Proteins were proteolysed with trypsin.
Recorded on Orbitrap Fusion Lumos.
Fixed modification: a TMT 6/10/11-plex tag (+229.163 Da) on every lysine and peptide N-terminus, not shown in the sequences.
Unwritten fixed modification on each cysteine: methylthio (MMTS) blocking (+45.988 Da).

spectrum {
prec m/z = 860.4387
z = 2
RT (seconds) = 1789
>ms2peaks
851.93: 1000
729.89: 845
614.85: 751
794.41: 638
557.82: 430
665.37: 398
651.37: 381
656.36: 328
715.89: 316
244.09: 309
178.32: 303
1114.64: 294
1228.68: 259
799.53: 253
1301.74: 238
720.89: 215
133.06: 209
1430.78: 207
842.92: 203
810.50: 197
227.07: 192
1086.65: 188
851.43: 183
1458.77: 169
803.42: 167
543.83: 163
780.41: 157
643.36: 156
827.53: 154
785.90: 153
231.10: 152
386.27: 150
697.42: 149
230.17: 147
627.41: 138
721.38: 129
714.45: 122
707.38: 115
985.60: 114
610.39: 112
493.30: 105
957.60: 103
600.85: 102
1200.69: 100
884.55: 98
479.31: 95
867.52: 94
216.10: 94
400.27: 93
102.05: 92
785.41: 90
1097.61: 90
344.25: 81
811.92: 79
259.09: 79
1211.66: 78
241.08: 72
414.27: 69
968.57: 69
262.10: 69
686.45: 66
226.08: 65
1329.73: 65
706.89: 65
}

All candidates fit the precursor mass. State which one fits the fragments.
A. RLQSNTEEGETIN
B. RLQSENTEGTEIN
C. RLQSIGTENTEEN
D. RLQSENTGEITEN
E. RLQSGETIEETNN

Which one? C, RLQSIGTENTEEN. Per candidate, the matched b and y ions number 5 for A, 5 for B, 18 for C, 8 for D and 7 for E.

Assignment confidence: 0.99
Annotated peaks: {"102.05": "E immonium", "133.06": "y1", "216.10": "int(QS)", "230.17": "tag ion", "231.10": "int(TE)", "241.08": "int(EE-H2O)", "244.09": "y2-H2O", "259.09": "int(EE)", "262.10": "y2", "386.27": "b1", "493.30": "b7++", "557.82": "b8++", "610.39": "b3-NH3", "614.85": "b9++", "627.41": "b3", "656.36": "b10-H2O++", "665.37": "b10++", "686.45": "a4", "697.42": "b4-NH3", "714.45": "b4", "720.89": "b11-H2O++", "721.38": "b11-NH3++", "729.89": "b11++", "785.41": "b12-H2O++", "785.90": "b12-NH3++", "794.41": "b12++", "799.53": "a5", "810.50": "b5-NH3", "827.53": "b5", "851.43": "p-H2O++", "851.93": "p-NH3++", "867.52": "b6-NH3", "884.55": "b6", "957.60": "a7", "968.57": "b7-NH3", "985.60": "b7", "1086.65": "a8", "1097.61": "b8-NH3", "1114.64": "b8", "1200.69": "a9", "1211.66": "b9-NH3", "1228.68": "b9", "1301.74": "a10", "1329.73": "b10", "1430.78": "a11", "1458.77": "b11"}